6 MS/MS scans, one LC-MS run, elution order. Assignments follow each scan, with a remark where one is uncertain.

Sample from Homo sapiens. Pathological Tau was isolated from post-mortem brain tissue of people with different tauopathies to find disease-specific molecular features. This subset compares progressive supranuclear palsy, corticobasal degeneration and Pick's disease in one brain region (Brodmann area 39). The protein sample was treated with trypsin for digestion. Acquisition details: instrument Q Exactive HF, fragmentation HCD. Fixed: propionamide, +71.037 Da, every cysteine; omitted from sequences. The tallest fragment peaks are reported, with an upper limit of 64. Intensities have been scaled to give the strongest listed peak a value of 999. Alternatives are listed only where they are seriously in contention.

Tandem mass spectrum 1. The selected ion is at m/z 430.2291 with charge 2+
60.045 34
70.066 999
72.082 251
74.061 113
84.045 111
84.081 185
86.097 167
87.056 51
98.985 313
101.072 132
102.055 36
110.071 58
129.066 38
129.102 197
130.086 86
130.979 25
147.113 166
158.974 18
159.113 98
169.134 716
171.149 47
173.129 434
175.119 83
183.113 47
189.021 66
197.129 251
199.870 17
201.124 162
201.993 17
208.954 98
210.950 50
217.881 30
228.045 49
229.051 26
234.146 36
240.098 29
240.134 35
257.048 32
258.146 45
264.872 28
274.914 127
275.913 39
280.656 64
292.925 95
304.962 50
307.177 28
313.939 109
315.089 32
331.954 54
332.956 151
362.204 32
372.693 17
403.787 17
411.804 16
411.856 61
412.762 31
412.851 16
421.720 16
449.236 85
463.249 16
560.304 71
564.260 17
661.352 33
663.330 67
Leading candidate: PVVDSSQK - fair
Precursor neutral mass: 858.444 Da
Annotated peaks:
60.045 34 imm(S)
70.066 999 imm(P)
72.082 251 imm(V)
74.061 113 ?
84.045 111 imm(Q-NH3)
84.081 185 imm(K-NH3)
86.097 167 ?
87.056 51 ?
98.985 313 ?
101.072 132 imm(Q)
102.055 36 ?
110.071 58 ?
129.066 38 ?
129.102 197 y1-H2O
130.086 86 y1-NH3
130.979 25 ?
147.113 166 y1
158.974 18 ?
159.113 98 ?
169.134 716 a2
171.149 47 ?
173.129 434 ?
175.119 83 ?
183.113 47 ?
189.021 66 ?
197.129 251 b2
199.870 17 ?
201.124 162 ?
201.993 17 ?
208.954 98 ?
210.950 50 ?
217.881 30 ?
228.045 49 ?
229.051 26 ?
234.146 36 ?
240.098 29 ?
240.134 35 ?
257.048 32 ?
258.146 45 y2-NH3
264.872 28 ?
274.914 127 ?
275.913 39 ?
280.656 64 ?
292.925 95 ?
304.962 50 ?
307.177 28 ?
313.939 109 ?
315.089 32 ?
331.954 54 ?
332.956 151 ?
362.204 32 y3
372.693 17 ?
403.787 17 ?
411.804 16 ?
411.856 61 ?
412.762 31 ?
412.851 16 ?
421.720 16 prec-NH3^2
449.236 85 y4
463.249 16 ?
560.304 71 ?
564.260 17 y5
661.352 33 ?
663.330 67 y6

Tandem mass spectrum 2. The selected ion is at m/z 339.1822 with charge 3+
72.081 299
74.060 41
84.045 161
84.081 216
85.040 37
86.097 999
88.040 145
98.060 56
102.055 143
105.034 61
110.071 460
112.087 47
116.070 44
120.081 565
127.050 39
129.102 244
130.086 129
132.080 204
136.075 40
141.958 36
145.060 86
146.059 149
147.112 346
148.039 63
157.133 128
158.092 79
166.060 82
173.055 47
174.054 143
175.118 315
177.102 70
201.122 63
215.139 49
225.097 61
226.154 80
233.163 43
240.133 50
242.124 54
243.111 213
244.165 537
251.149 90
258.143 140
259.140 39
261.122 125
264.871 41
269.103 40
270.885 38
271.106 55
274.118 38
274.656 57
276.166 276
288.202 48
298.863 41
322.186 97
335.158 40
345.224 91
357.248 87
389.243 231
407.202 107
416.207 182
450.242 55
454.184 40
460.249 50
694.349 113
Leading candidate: AIHSW[Dioxidation]LTR - good
Error: +0.1 ppm; Share of listed intensity explained: 33%; From protein: Proteasome subunit beta type-4 (PSMB4, P28070); Precursor neutral mass: 1014.525 Da
Annotated peaks:
72.081 299 ?
74.060 41 imm(T)
84.045 161 ?
84.081 216 ?
85.040 37 ?
86.097 999 imm(L/I)
88.040 145 ?
98.060 56 ?
102.055 143 ?
105.034 61 ?
110.071 460 imm(H)
112.087 47 imm(R-NH3)
116.070 44 ?
120.081 565 ?
127.050 39 ?
129.102 244 ?
130.086 129 ?
132.080 204 ?
136.075 40 ?
141.958 36 ?
145.060 86 ?
146.059 149 ?
147.112 346 ?
148.039 63 ?
157.133 128 a2
158.092 79 y1-NH3
166.060 82 ?
173.055 47 ?
174.054 143 ?
175.118 315 y1
177.102 70 ?
201.122 63 ?
215.139 49 ?
225.097 61 ?
226.154 80 ?
233.163 43 ?
240.133 50 ?
242.124 54 ?
243.111 213 ?
244.165 537 ?
251.149 90 ?
258.143 140 ?
259.140 39 y2-NH3
261.122 125 ?
264.871 41 ?
269.103 40 ?
270.885 38 ?
271.106 55 ?
274.118 38 ?
274.656 57 ?
276.166 276 y2
288.202 48 ?
298.863 41 ?
322.186 97 b3
335.158 40 ?
345.224 91 ?
357.248 87 ?
389.243 231 ?
407.202 107 y6-H2O^2
416.207 182 y6^2
450.242 55 ?
454.184 40 ?
460.249 50 ?
694.349 113 y5

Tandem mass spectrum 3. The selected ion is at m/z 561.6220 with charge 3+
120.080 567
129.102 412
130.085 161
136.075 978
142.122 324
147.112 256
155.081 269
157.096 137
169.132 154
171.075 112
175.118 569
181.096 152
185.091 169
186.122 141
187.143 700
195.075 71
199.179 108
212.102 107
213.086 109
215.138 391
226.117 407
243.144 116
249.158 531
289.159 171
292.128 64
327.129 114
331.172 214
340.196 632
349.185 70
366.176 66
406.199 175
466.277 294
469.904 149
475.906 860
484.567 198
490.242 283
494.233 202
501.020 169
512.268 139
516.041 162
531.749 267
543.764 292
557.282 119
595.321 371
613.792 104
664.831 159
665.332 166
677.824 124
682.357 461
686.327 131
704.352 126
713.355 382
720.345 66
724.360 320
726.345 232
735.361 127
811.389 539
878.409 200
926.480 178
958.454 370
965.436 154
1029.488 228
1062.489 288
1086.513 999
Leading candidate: ITPGARGAFSEEYKR with an M+1 precursor - good
Share of listed intensity explained: 44%; From protein: 2',3'-cyclic-nucleotide 3'-phosphodiesterase (CNP, P09543); Precursor neutral mass: 1681.844 Da (M+1 peak)
Annotated peaks:
120.080 567 imm(F)
129.102 412 ?
130.085 161 ?
136.075 978 imm(Y)
142.122 324 ?
147.112 256 ?
155.081 269 internal PG
157.096 137 ?
169.132 154 ?
171.075 112 ?
175.118 569 y1
181.096 152 ?
185.091 169 ?
186.122 141 ?
187.143 700 a2
195.075 71 ?
199.179 108 ?
212.102 107 ?
213.086 109 ?
215.138 391 b2
226.117 407 internal PGA
243.144 116 ?
249.158 531 ?
289.159 171 y4-H2O^2
292.128 64 ?
327.129 114 ?
331.172 214 ?
340.196 632 ?
349.185 70 ?
366.176 66 ?
406.199 175 y6^2
466.277 294 y3
469.904 149 ?
475.906 860 ?
484.567 198 ?
490.242 283 ?
494.233 202 ?
501.020 169 ?
512.268 139 ?
516.041 162 ?
531.749 267 ?
543.764 292 y9^2
557.282 119 ?
595.321 371 y4
613.792 104 ?
664.831 159 ?
665.332 166 ?
677.824 124 ?
682.357 461 ?
686.327 131 ?
704.352 126 ?
713.355 382 ?
720.345 66 ?
724.360 320 y5
726.345 232 ?
735.361 127 ?
811.389 539 y6
878.409 200 ?
926.480 178 ?
958.454 370 y7
965.436 154 ?
1029.488 228 y8
1062.489 288 ?
1086.513 999 y9

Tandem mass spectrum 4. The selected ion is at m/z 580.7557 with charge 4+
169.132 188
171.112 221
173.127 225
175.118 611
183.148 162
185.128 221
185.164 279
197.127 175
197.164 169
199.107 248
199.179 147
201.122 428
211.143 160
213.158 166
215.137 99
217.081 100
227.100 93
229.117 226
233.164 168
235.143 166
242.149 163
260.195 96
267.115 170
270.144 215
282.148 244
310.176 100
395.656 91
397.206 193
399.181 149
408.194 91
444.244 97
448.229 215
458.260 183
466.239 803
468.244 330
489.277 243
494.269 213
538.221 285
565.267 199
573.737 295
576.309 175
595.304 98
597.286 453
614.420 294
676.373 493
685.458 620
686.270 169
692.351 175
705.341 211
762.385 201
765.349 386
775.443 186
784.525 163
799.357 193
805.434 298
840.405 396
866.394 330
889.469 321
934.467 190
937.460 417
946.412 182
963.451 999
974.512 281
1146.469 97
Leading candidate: ASSHSTDLM[Oxidation]EAMAMGSVEASYK with an M+1 precursor - good
Share of listed intensity explained: 17%; From protein: Isoform M1 of Pyruvate kinase PKM (PKM, P14618-2); Precursor neutral mass: 2318.994 Da (M+1 peak)
Annotated peaks:
169.132 188 ?
171.112 221 ?
173.127 225 ?
175.118 611 ?
183.148 162 ?
185.128 221 ?
185.164 279 ?
197.127 175 ?
197.164 169 ?
199.107 248 y3^2
199.179 147 ?
201.122 428 ?
211.143 160 ?
213.158 166 ?
215.137 99 ?
217.081 100 ?
227.100 93 ?
229.117 226 ?
233.164 168 ?
235.143 166 ?
242.149 163 ?
260.195 96 ?
267.115 170 ?
270.144 215 ?
282.148 244 ?
310.176 100 y2
395.656 91 ?
397.206 193 y3
399.181 149 ?
408.194 91 ?
444.244 97 ?
448.229 215 ?
458.260 183 ?
466.239 803 ?
468.244 330 y4
489.277 243 ?
494.269 213 ?
538.221 285 b10^2
565.267 199 ?
573.737 295 b11^2
576.309 175 ?
595.304 98 ?
597.286 453 y5
614.420 294 ?
676.373 493 ?
685.458 620 ?
686.270 169 b7
692.351 175 ?
705.341 211 ?
762.385 201 ?
765.349 386 ?
775.443 186 ?
784.525 163 ?
799.357 193 b8
805.434 298 ?
840.405 396 y8
866.394 330 ?
889.469 321 ?
934.467 190 ?
937.460 417 ?
946.412 182 ?
963.451 999 ?
974.512 281 ?
1146.469 97 b11

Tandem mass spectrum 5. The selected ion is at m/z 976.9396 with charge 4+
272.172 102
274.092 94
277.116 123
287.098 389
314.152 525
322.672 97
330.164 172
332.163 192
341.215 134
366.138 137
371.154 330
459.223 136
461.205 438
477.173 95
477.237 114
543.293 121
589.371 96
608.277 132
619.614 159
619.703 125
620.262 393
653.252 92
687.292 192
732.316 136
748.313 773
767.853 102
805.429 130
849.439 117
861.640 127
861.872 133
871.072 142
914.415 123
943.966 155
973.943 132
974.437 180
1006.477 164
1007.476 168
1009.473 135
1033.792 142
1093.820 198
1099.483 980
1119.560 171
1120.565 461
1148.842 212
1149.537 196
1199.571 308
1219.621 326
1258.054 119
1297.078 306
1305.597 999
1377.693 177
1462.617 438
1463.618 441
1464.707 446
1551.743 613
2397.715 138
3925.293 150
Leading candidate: MSLEFPTGDSTQPN[Deamidated]GGLSHTGTPKPSGVQMDQPCCR with an M+1 precursor - good
Share of listed intensity explained: 50%; From protein: Endophilin-A1 (SH3GL2, Q99962); Precursor neutral mass: 3903.729 Da (M+1 peak)
Annotated peaks:
272.172 102 ?
274.092 94 ?
277.116 123 internal EF
287.098 389 ?
314.152 525 b3-H2O
322.672 97 ?
330.164 172 internal SLE
332.163 192 b3
341.215 134 ?
366.138 137 ?
371.154 330 internal PTGD
459.223 136 ?
461.205 438 b4
477.173 95 ?
477.237 114 ?
543.293 121 ?
589.371 96 ?
608.277 132 b5
619.614 159 ?
619.703 125 ?
620.262 393 y4
653.252 92 ?
687.292 192 ?
732.316 136 ?
748.313 773 y5
767.853 102 ?
805.429 130 ?
849.439 117 ?
861.640 127 ?
861.872 133 ?
871.072 142 ?
914.415 123 y16-H2O^2
943.966 155 ?
973.943 132 y17^2
974.437 180 y17^2+i
1006.477 164 ?
1007.476 168 ?
1009.473 135 ?
1033.792 142 ?
1093.820 198 ?
1099.483 980 y31^3
1119.560 171 ?
1120.565 461 ?
1148.842 212 ?
1149.537 196 ?
1199.571 308 y22^2
1219.621 326 ?
1258.054 119 ?
1297.078 306 y24-NH3^2
1305.597 999 y24^2
1377.693 177 ?
1462.617 438 y12
1463.618 441 y12+i
1464.707 446 ?
1551.743 613 ?
2397.715 138 ?
3925.293 150 ?

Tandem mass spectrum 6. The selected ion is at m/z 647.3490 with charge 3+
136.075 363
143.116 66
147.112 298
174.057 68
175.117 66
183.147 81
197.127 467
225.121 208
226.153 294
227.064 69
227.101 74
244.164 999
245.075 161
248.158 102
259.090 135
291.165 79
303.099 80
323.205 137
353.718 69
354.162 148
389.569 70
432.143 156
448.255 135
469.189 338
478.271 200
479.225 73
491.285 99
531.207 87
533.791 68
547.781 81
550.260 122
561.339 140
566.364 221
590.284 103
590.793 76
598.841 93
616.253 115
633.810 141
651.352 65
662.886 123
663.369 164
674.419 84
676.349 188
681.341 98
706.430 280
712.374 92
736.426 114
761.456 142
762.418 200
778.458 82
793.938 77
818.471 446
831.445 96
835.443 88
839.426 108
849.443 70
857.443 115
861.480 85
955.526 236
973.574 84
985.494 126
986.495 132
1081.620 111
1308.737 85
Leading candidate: ELE[Dehydrated]DFKLQHGSILGFPK - fair or ELED[Dehydrated]FKLQHGSILGFPK - speculative or E[Dehydrated]LEDFKLQHGSILGFPK - speculative
Precursor neutral mass: 1939.025 Da
Annotated peaks (first sequence):
136.075 363 ?
143.116 66 ?
147.112 298 y1
174.057 68 ?
175.117 66 ?
183.147 81 ?
197.127 467 ?
225.121 208 b2-H2O
226.153 294 y2-H2O
227.064 69 internal E[Dehydrated]D
227.101 74 ?
244.164 999 y2
245.075 161 ?
248.158 102 ?
259.090 135 ?
291.165 79 ?
303.099 80 ?
323.205 137 ?
353.718 69 ?
354.162 148 b3
389.569 70 ?
432.143 156 ?
448.255 135 y4
469.189 338 b4
478.271 200 y9^2
479.225 73 ?
491.285 99 ?
531.207 87 ?
533.791 68 y10-NH3^2
547.781 81 ?
550.260 122 ?
561.339 140 y5
566.364 221 ?
590.284 103 b10^2
590.793 76 ?
598.841 93 y11^2
616.253 115 b5
633.810 141 b11^2
651.352 65 ?
662.886 123 y12^2
663.369 164 ?
674.419 84 y6
676.349 188 ?
681.341 98 b12-H2O^2
706.430 280 ?
712.374 92 ?
736.426 114 y13^2
761.456 142 y7
762.418 200 ?
778.458 82 ?
793.938 77 y14^2
818.471 446 y8
831.445 96 ?
835.443 88 ?
839.426 108 b7-H2O
849.443 70 y15^2
857.443 115 b7
861.480 85 ?
955.526 236 y9
973.574 84 ?
985.494 126 b8
986.495 132 b8+i
1081.620 111 ?
1308.737 85 ?